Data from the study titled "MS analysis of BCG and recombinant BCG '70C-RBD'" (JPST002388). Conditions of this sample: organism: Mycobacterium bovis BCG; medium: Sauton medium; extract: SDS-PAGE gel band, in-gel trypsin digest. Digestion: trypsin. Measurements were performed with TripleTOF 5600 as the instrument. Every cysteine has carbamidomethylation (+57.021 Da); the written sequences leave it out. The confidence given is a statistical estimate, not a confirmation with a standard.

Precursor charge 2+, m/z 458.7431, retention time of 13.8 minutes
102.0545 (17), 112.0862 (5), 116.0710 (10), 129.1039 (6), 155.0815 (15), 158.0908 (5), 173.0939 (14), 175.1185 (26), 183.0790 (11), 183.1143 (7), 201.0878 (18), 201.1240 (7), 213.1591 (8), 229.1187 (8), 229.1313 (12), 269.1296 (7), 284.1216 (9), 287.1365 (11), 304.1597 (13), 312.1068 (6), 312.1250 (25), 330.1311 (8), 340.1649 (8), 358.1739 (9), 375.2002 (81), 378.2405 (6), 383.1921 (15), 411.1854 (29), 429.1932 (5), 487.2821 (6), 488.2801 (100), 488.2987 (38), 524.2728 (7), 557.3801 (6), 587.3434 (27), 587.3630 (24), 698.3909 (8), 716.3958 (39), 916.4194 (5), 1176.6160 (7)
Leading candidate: EAEVLAER
Estimated probability: 90%
PTMs: none
Formula: C38H65N11O15
Calculated monoisotopic mass: 915.4662 Da
Explained intensity: 72%
Measured neutral mass: 915.472 Da
Interpreted peaks: a1 = 102.0545, immonium R-NH3 = 112.0862, y1-NH3 = 158.0908, a2 = 173.0939, y1 = 175.1185, b2-H2O = 183.0790, b2 = 201.0878, int(EV-CO) = 201.1240, int(VL) = 213.1591, int(EV) = 229.1187, y2-NH3 = 287.1365, y2 = 304.1597, b3-H2O = 312.1250, b3 = 330.1311, y3-NH3 = 358.1739, y3 = 375.2002, b4-H2O = 411.1854, b4 = 429.1932, y4 = 488.2801, b5-H2O = 524.2728, y5 = 587.3434, y6-H2O = 698.3909, y6 = 716.3958